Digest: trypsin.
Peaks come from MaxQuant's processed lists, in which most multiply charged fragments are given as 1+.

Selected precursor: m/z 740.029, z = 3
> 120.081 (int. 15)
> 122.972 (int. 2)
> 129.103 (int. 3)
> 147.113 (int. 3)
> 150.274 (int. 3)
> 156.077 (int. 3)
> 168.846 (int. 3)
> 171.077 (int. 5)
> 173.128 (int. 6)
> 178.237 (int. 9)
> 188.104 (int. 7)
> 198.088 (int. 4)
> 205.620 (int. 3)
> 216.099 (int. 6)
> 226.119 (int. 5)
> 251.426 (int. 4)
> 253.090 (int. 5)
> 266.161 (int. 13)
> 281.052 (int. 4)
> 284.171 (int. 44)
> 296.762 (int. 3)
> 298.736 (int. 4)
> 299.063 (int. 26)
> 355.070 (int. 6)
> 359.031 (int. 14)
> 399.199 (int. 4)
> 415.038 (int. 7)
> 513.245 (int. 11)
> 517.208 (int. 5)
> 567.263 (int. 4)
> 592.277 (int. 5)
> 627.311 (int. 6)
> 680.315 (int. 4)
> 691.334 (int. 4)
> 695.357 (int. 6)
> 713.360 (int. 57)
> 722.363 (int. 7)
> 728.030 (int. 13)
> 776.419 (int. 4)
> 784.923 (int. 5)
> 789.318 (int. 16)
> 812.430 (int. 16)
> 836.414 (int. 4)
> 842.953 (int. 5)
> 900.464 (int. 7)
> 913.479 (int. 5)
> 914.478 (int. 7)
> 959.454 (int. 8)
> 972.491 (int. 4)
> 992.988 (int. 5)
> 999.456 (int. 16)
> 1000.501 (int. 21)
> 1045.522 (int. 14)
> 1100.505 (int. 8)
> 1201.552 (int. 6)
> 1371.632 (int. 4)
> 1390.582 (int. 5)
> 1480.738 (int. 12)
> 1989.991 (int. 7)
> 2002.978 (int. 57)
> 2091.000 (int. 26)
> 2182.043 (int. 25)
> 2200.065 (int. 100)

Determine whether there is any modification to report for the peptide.
Modifications to report: none.

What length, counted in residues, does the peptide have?
Peptide length = 20 residues.

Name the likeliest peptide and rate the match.
QSGFDDRPLTTSTVSLNDHK [very strong]

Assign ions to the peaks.
* 713.360 = y6
* 2002.978 = y18
* 284.171 = y2
* 1000.501 = y9
* 812.430 = y7
* 789.318 = b7-NH3
* 999.456 = b9-NH3
* 120.081 = Imm-F
* 1045.522 = y19^2
* 266.161 = y2-H2O
* 513.245 = y4
* 959.454 = b18-NH3^2
* 1100.505 = b10-NH3
* 188.104 = a2
* 695.357 = y6-H2O
* 216.099 = b2
* 1201.552 = b11-NH3
* 517.208 = b5-H2O
* 992.988 = y18-H2O^2
* 913.479 = y8
* 784.923 = y14^2
* 399.199 = y3
* 198.088 = b2-H2O
* 776.419 = y14-NH3^2
* 147.113 = y1
* 129.103 = y1-H2O

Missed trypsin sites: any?
Zero missed sites.

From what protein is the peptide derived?
Coiled-coil domain-containing protein 186 (LOC113492347, A0A7E5VBF5, Trichoplusia ni), residues 125 to 144.

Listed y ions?
y1, y2, y3, y4, y6, y7, y8, y9, y14, y18 and y19.

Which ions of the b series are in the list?
b2.